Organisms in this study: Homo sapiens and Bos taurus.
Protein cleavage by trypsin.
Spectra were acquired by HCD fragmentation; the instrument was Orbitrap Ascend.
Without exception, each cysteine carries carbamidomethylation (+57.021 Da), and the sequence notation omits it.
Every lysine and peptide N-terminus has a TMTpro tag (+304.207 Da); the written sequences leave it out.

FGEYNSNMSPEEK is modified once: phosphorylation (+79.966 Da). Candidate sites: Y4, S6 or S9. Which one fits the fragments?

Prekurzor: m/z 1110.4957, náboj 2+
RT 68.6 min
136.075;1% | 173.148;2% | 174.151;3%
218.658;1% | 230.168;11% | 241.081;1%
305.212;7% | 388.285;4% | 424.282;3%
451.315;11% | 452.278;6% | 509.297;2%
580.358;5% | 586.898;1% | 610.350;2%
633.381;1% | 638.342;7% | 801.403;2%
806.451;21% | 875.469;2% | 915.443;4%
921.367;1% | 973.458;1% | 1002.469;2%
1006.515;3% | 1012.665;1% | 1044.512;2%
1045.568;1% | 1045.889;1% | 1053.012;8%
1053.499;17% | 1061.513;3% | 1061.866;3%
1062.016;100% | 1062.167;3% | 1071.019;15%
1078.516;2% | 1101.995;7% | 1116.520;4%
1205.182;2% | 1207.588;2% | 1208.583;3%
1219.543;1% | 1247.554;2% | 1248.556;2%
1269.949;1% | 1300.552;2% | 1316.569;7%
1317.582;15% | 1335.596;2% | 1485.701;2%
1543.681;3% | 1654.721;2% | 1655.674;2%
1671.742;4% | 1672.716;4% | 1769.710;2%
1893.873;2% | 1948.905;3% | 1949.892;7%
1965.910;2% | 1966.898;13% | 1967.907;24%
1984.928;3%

The fragment evidence, b6+ at 1002.469, b7+ at 1116.520 and b8+ at 1247.554, agrees with S9 but not with S6. With the modification on S9 there is a fit to b4+ at 801.403, b5+ at 915.443 and b7+ at 1116.520; with it on Y4 there is not. The site turns out to be S9: FGEYNSNMS[Phospho]PEEK.

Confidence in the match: secure
Ion assignments:
136.075	Imm-Y
305.212	intact tag
424.282	a1+
451.315	y1+
452.278	b1+
509.297	b2+
580.358	y2+
610.350	a3+
638.342	b3+
801.403	b4+
806.451	y4+
875.469	y5-H3PO4+
915.443	b5+
973.458	y5+
1002.469	b6+
1006.515	y6-H3PO4+
1061.513	p-H3PO4++
1101.995	p-NH3++
1116.520	b7+
1207.588	y8-H3PO4+
1208.583	y8-H3PO4+ 13C
1247.554	b8+
1248.556	b8+ 13C
1316.569	b9-H3PO4+
1769.710	b12+